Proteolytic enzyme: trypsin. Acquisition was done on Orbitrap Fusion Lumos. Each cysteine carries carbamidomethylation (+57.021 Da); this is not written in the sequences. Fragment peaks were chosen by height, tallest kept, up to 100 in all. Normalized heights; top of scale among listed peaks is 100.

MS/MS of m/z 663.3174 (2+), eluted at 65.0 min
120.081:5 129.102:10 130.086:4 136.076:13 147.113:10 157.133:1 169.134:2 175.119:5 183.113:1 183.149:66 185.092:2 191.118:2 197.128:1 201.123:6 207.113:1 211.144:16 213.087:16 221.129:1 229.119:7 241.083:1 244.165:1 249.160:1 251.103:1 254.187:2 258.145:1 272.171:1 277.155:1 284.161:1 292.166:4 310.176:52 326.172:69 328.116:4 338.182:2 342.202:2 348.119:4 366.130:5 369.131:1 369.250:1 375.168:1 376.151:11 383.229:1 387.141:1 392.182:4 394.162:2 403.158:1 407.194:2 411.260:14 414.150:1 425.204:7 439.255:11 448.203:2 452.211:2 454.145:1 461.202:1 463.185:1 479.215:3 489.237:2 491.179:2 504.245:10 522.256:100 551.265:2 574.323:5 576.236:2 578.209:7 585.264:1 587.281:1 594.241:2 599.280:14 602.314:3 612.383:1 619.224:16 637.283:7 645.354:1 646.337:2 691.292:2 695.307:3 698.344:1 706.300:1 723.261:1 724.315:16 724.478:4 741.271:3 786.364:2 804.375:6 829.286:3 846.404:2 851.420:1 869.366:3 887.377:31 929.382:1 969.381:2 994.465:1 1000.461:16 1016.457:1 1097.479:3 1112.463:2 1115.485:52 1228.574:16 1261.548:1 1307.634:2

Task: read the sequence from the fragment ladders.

Given a precursor m/z of 663.3174 and a charge of 2+, the neutral mass equals 1324.620 Da.

y ions, from the C-terminus, starting at water plus a proton (19.018):
y1 147.113: +128.095 = K
y2 310.176: +163.063 = Y
y3 425.204: +115.028 = D
y4 522.256: +97.052 = P
y5 637.283: +115.027 = D
y6 724.315: +87.032 = S
y7 887.377: +163.062 = Y
y8 1000.461: +113.084 = L/I
y9 1115.485: +115.024 = D
y10 1228.574: +113.089 = L/I
What remains between the final y ion and the whole peptide (MH+)? 97.05 = P

b series, N-terminal residue first, counted from a proton (1.007):
b2 211.144: +210.137 = a gap, perhaps L/I + P
b3 326.172: +115.028 = D
b4 439.255: +113.083 = L/I
b5 602.314: +163.059 = Y
b7 804.375: +202.061 = a gap, perhaps A + M, or D + S
b9 1016.457: +212.082 = a gap, perhaps D + P
From: last b ion; to: whole peptide (MH+ - H2O); difference: 291.16 = a gap, perhaps K + Y

Calculated mass 1324.619 Da; matched peptide PIDIYSDPDYK. The mass differences alone cannot distinguish L from I.

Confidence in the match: 99%
Peak identities:
522.256: y4
326.172: b3
183.149: a2
310.176: y2
1115.485: y9
887.377: y7
213.087: int(DP)
211.144: b2
724.315: y6
1228.574: y10
1000.461: y8
411.260: a4
136.076: immonium Y
439.255: b4
376.151: int(PDY)
129.102: y1-H2O
504.245: y4-H2O
147.113: y1
637.283: y5
229.119: int(ID)
425.204: y3
804.375: b7
201.123: int(ID-CO)
366.130: int(YSD)
574.323: a5
130.086: y1-NH3
328.116: int(DPD)
348.119: int(YSD-H2O)
392.182: int(DIY)
292.166: y2-H2O
479.215: int(DIYS)
1097.479: y9-H2O
602.314: b5
869.366: y7-H2O
342.202: int(IDI)
491.179: int(DPDY)
786.364: b7-H2O
185.092: int(DP-CO)
407.194: y3-H2O
249.160: int(IY-CO)
251.103: int(YS)
277.155: int(IY)
706.300: y6-H2O
1016.457: b9
463.185: int(YSDP)